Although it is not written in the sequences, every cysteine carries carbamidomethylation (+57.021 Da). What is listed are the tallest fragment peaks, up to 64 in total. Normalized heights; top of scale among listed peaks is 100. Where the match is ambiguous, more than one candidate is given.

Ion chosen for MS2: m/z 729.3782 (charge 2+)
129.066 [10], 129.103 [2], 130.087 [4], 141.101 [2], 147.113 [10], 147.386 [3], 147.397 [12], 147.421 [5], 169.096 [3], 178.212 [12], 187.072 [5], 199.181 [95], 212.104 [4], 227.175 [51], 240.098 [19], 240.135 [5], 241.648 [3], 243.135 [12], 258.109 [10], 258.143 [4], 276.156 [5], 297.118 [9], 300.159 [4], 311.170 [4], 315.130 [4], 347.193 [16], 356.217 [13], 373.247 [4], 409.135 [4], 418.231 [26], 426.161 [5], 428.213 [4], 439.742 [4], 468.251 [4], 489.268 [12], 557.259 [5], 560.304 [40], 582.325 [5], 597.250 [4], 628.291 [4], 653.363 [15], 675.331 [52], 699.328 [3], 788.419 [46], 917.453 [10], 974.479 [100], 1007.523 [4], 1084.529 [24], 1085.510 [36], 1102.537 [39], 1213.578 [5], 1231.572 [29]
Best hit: LLEQGEIDAAAAEK
ID confidence: 99%
PTMs: none; Chemical formula: C62H104N16O24; Calculated monoisotopic mass: 1456.7409 Da; Error: +0.6 ppm; Matched intensity: 84%; Cleavages seen: 12 of 13; Organism: Trichoplusia ni; Order not fixed by the main ion series: none
Explained peaks:
147.113	y1
276.156	y2
347.193	y3
418.231	y4
489.268	y5
560.304	y6
675.331	y7
788.419	y8
917.453	y9
974.479	y10
1102.537	y11
1231.572	y12
227.175	b2
356.217	b3
129.103	y1-H2O
130.087	y1-NH3
258.143	y2-H2O
1084.529	y11-H2O
1085.510	y11-NH3
1213.578	y12-H2O
199.181	a2
187.072	int. GE
240.098	int. EQ-H2O
243.135	int. LE
258.109	int. EQ
297.118	int. EQG-H2O
315.130	int. EQG
428.213	int. LEQG

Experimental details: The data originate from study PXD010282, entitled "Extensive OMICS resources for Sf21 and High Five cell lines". Species listed for the study: Spodoptera frugiperda and Trichoplusia ni. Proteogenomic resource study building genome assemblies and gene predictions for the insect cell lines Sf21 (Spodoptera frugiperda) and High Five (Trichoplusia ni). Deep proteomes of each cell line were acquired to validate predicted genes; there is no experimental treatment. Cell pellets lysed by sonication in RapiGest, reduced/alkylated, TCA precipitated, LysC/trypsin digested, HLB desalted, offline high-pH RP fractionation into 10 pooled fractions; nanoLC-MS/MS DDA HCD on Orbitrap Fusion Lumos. Conditions of this sample: strain: High Five; material: cells; extract: tryptic peptides, high pH reversed-phase prefractionated; method: MaxQuant Andromeda peak list, HCD FTMS. Digestion was done with trypsin. Peaks come from MaxQuant's processed lists, in which most multiply charged fragments are given as 1+.